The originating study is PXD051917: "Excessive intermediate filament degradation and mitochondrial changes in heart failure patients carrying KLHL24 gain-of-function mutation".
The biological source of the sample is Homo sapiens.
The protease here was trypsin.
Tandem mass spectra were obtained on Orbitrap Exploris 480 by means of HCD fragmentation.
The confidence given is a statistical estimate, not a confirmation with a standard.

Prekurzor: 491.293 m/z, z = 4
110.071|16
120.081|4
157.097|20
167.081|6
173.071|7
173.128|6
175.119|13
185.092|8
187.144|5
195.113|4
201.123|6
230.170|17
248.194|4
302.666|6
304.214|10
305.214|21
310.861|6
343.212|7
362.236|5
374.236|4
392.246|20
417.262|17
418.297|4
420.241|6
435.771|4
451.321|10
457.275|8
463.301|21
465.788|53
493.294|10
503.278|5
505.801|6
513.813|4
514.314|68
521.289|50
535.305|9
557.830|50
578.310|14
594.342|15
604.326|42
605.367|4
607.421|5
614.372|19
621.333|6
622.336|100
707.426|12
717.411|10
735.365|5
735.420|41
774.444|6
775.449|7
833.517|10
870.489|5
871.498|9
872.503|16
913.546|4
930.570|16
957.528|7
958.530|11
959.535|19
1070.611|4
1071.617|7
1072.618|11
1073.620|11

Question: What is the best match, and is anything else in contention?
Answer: [+304.2071]-SETILSPPPEK[+304.2071]R (very strong)

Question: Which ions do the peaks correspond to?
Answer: y1 at 175.12 | y2 at 607.42 | y2++ at 304.21 | y4 at 833.52 | y4++ at 417.26 | y5 at 930.57 | y5++ at 465.79 | y5+++ at 310.86 | y6++ at 514.31 | y6+++ at 343.21 | y7++ at 557.83 | y8++ at 614.37 | b1 at 392.25 | b2 at 521.29 | b3 at 622.34 | b4 at 735.42 | y5-NH3 at 913.55 | y5-NH3++ at 457.28 | y6-NH3++ at 505.80 | y8-H2O++ at 605.37 | b2-H2O at 503.28 | b3-H2O at 604.33 | b4-H2O at 717.41 | a2 at 493.29 | a3 at 594.34 | a4 at 707.43 | SP-CO internal at 157.10 | SP-H2O internal at 167.08 | LS-CO internal at 173.13 | SP internal at 185.09 | PP internal at 195.11 | LS internal at 201.12 | tag ion at 305.21

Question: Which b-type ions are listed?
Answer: b1, b2, b3 and b4.

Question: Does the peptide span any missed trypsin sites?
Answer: The missed-cleavage count is 1, with no cut after K11.

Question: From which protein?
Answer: Core histone macro-H2A.2 (MACROH2A2, Q9P0M6), residues 124 to 135.

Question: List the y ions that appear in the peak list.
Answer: y1, y2, y4, y5, y6, y7 and y8.